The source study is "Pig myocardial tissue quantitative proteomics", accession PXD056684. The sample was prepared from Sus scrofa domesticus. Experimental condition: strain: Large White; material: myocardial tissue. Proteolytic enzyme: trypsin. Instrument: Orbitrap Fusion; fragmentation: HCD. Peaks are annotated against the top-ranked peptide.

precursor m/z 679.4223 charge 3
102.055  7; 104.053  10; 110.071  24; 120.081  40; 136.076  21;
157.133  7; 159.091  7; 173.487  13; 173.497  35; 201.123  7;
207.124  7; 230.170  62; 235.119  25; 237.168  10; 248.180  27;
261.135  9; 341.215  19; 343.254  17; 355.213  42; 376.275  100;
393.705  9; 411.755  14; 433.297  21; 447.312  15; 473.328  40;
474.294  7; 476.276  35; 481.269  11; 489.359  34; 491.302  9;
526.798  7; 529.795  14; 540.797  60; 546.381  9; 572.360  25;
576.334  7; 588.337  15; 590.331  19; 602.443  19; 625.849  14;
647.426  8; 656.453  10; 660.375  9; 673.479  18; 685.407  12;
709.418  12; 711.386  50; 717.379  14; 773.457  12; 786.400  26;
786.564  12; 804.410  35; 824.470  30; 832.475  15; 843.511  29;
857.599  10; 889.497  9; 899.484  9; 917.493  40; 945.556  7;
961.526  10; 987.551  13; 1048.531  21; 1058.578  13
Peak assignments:
| m/z | ion |
|---|---|
| 376.28 | y1 |
| 489.36 | y2 |
| 602.44 | y3 |
| 673.48 | y4 |
| 786.56 | y5 |
| 857.60 | y6 |
| 572.36 | b4 |
| 709.42 | b5 |
| 355.21 | b5^2 |
| 411.76 | b6^2 |
| 476.28 | b7^2 |
| 540.80 | b8^2 |
| 590.33 | b9^2 |
| 625.85 | b10^2 |
| 656.45 | y4-NH3 |
| 102.06 | E immonium |
| 110.07 | H immonium |
| 230.17 | cleaved tag |
Rank 1: (tmt)-ALTGHLEEVALALLK(tmt)
Assignment confidence: 0.98
Modifications: a TMT 6/10/11-plex tag on the N-terminus and a TMT 6/10/11-plex tag on K15; Calculated mass: 2035.2447 Da; Mass error: +0.2 ppm; Explained intensity: 40%; Measured neutral mass: 2035.245 Da; Residues the ladder does not order: A1-G4